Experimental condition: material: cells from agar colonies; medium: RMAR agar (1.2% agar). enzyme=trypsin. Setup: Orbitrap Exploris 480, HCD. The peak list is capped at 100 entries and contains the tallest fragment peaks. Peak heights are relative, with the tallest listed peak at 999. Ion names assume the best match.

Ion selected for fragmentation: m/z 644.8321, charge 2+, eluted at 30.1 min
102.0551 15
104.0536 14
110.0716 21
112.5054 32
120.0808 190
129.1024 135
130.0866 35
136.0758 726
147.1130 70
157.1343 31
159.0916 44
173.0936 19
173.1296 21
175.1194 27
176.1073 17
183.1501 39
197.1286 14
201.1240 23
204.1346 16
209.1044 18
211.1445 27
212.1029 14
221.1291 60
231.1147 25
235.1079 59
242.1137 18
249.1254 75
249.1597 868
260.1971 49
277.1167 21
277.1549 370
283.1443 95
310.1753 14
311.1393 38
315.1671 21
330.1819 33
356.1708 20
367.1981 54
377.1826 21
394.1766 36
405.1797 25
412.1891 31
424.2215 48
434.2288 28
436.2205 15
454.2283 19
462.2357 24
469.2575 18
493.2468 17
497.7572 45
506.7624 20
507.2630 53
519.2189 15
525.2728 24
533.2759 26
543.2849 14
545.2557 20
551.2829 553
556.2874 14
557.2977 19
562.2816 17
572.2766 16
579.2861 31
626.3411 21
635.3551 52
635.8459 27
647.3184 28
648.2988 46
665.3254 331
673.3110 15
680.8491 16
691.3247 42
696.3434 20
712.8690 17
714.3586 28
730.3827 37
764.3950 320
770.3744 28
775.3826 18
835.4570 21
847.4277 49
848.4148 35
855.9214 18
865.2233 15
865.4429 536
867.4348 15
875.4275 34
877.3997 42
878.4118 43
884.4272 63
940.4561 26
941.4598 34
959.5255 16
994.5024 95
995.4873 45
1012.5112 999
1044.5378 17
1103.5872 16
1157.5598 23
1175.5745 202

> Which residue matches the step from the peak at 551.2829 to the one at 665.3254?
The gap amounts to 114.0425; the matching residue is asparagine (N) at residue mass 114.0429.

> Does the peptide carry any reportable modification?
None to report.

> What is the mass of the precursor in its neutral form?
From (m/z − 1.00728) × 2 we get 1287.650 Da.

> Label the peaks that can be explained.
147.11  y1 +K
310.18  y2 +Y
367.20  y3 +G
454.23  y4 +S
551.28  y5 +P
665.33  y6 +N
764.40  y7 +V
865.44  y8 +T
1012.51  y9 +F
506.76  y9^2+
1175.57  y10 +Y
277.15  b2 +IY
424.22  b3 +F
525.27  b4 +T
129.10  y1-18
130.09  y1-17
436.22  y4-18
533.28  y5-18
647.32  y6-18
648.30  y6-17
847.43  y8-18
848.41  y8-17
994.50  y9-18
995.49  y9-17
497.76  y9-18^2+
1157.56  y10-18
579.29  y10-18^2+
507.26  b4-18
249.16  a2
173.13  int. TV-28
201.12  int. TV
212.10  int. NP
221.13  int. FT-28
231.11  int. FT-18
242.11  int. PSG
249.13  int. FT
283.14  int. YF-28
311.14  int. YF
315.17  int. TVN
394.18  int. YFT-18
405.18  int. PSGY
412.19  int. YFT
462.24  int. FTVN
120.08  immonium F
136.08  immonium Y

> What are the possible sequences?
IYFTVNPSGYK - 0.99
Probably co-isolated: AHFLSTGPEIWEQTEGK (3+), giving y2 204.13, b2 209.10, b3 356.17, b4 469.26, b5 556.29, y5 562.28, y6 691.32, b7 714.36, b9 940.46